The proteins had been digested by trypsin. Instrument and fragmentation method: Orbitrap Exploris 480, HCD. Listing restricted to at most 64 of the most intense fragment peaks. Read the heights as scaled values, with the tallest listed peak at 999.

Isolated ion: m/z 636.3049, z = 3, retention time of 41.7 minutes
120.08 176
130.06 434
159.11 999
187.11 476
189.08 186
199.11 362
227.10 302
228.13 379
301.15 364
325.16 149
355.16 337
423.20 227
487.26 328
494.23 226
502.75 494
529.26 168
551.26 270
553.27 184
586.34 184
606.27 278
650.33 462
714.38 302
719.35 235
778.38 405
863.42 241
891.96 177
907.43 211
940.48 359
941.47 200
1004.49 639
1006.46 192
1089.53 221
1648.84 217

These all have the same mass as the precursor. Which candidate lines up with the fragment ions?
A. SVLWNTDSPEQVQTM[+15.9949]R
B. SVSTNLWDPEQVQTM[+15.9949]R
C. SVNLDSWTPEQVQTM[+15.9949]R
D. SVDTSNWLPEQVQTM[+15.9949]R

SVNLDSWTPEQVQTM[+15.9949]R (C). Matched b and y ion counts: 8 for A, 8 for B, 11 for C and 8 for D.

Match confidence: 99%
Matched peaks:
159.11  a2
187.11  b2
199.11  TP internal
227.10  PE internal
228.13  NL internal
301.15  b3
355.16  PEQ internal
423.20  y3
494.23  y8-NH3 2+
502.75  y8 2+
529.26  b5
551.26  y4
553.27  y9 2+
650.33  y5
714.38  y6-CH4SO
778.38  y6
907.43  y7
940.48  y8-CH4SO
1004.49  y8